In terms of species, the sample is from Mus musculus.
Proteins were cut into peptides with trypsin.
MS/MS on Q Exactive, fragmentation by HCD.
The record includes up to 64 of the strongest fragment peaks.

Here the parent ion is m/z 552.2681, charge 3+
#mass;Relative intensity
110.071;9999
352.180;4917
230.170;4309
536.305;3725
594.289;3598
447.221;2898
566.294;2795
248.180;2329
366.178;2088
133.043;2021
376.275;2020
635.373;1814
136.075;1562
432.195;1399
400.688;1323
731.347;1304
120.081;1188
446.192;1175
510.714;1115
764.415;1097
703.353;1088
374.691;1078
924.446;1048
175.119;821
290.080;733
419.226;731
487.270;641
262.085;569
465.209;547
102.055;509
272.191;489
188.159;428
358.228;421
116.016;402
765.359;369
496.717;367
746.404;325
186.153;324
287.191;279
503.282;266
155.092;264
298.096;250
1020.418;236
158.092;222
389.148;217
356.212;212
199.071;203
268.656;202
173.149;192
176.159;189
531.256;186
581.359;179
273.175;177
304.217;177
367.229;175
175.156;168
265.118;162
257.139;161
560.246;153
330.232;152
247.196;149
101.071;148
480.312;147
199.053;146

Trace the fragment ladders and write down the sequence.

A neutral mass of 1653.782 Da follows from the precursor at m/z 552.2681 with charge 3+.

y ladder from the C-terminus, baseline water + proton = 19.018:
y1 376.275: +357.257 = K(+229.16)
y2 536.305: +160.030 = C(+57.02)
y3 635.373: +99.068 = V
y4 764.415: +129.042 = E
y5 924.446: +160.031 = C(+57.02)
Beyond the last y ion, up to the whole peptide (MH+): 730.34 = a gap of unknown composition

b-ion ladder, read starting at the N-terminus, from a single proton (1.007):
b1 287.191: +286.184 = G with the terminal +229.16
b2 447.221: +160.030 = C(+57.02)
b3 594.289: +147.068 = F
b4 731.347: +137.058 = H
b6 1020.418: +289.071 = a mass that would fit C(+57.02) + E
Going from the last b ion to the whole peptide (MH+ minus water): 616.36 = a gap of unknown composition

Peptide match (+229.16)-GC(+57.02)FHC(+57.02)EVC(+57.02)K(+229.16); calc. mass 1653.783 Da.

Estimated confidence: confident
Ion assignments:
| m/z | ion |
|---|---|
| 376.275 | y1 |
| 536.305 | y2 |
| 268.656 | y2++ |
| 635.373 | y3 |
| 764.415 | y4 |
| 924.446 | y5 |
| 531.256 | y6++ |
| 287.191 | b1 |
| 447.221 | b2 |
| 594.289 | b3 |
| 731.347 | b4 |
| 366.178 | b4++ |
| 446.192 | b5++ |
| 1020.418 | b6 |
| 510.714 | b6++ |
| 560.246 | b7++ |
| 746.404 | y4-H2O |
| 419.226 | a2 |
| 566.294 | a3 |
| 703.353 | a4 |
| 262.085 | internal C(+57.02)E-CO |
| 290.080 | internal C(+57.02)E |
| 298.096 | internal HC(+57.02) |
| 389.148 | internal C(+57.02)EV |
| 102.055 | E immonium |
| 110.071 | H immonium |
| 120.081 | F immonium |
| 133.043 | C(cam) immonium |
| 230.170 | cleaved tag |